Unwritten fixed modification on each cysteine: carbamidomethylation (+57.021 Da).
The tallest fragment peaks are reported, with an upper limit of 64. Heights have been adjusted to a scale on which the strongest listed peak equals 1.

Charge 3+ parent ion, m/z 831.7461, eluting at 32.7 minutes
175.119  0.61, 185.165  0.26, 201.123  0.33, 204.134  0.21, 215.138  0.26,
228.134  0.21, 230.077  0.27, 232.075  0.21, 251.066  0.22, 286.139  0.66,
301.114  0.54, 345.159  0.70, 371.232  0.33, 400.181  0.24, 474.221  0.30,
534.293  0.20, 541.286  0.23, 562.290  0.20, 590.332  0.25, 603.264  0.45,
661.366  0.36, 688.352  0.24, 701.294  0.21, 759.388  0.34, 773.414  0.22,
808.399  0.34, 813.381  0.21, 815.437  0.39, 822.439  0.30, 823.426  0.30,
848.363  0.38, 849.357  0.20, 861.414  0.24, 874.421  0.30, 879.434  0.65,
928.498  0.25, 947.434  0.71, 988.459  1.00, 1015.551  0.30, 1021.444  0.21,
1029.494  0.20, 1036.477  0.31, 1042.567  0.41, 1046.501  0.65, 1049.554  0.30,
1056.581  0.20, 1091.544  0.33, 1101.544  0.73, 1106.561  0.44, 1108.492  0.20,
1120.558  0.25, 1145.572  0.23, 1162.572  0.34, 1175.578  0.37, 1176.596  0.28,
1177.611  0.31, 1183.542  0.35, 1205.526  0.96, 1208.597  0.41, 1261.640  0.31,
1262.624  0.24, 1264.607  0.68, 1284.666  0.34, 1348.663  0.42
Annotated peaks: y1 at 175.119, y5 at 590.332, y6 at 661.366, y7 at 808.399, y8 at 879.434, y10 at 1049.554, y11 at 1106.561, y12 at 1177.611, y15 at 1348.663, y18^2 at 823.426, b6 at 701.294, b7 at 848.363, b8 at 947.434, b8^2 at 474.221, b9 at 1046.501, b10 at 1145.572, y8-CH4SO at 815.437, y8-H2O at 861.414, y11-CH4SO at 1042.567, y15-CH4SO at 1284.666, internal-GGL at 228.134
Proposed sequence: GQHSYQFVVVGGGAGGLAM[Oxidation]ASTLNR (confident)
Modified residues: oxidation on M19
Elemental formula: C107H169N33O34S
Precursor mass error: -2.6 ppm
Intensity explained: 35%
Bonds covered: 13 of 24
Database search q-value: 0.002
Specificity: one end was not made by the enzyme

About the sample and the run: The biological source of the sample is Pocillopora acuta. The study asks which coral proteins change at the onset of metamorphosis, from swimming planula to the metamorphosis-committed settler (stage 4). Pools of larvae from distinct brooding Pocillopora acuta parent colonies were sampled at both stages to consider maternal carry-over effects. Sample details: material: whole larvae (pool of 10); time: stage 4 settler. The digesting enzyme was trypsin. Instrument: Q Exactive HF, HCD.